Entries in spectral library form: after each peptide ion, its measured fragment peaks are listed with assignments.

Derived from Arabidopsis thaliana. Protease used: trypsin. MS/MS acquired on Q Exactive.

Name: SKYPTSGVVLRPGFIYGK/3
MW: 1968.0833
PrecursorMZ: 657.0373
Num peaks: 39
361.18 120 b7++
367.21 117
379.20 191 b3
442.23 51 int(PTSGV)
530.97 66 y15+++
541.30 32 int(PTSGVV)
556.32 26
577.29 16 b5
613.37 41
653.39 40 y12++
659.42 10
687.90 20 y13-H2O++
696.91 147 y13++
715.37 12
738.42 35 y14-H2O++
747.43 197 y14++
752.42 25
781.43 111 y7
786.95 74 y15-H2O++
795.95 999 y15++
810.49 75
877.49 345 y16++
891.47 13
937.53 67 y8
940.52 59
973.55 39
1014.57 20 b10-H2O
1050.62 136 y9
1111.63 54
1149.68 272 y10
1196.73 88
1224.71 157
1248.75 59 y11
1305.77 142 y12
1359.78 60
1387.77 199
1392.81 352 y13
1444.79 52
1493.86 322 y14
Probability: 99%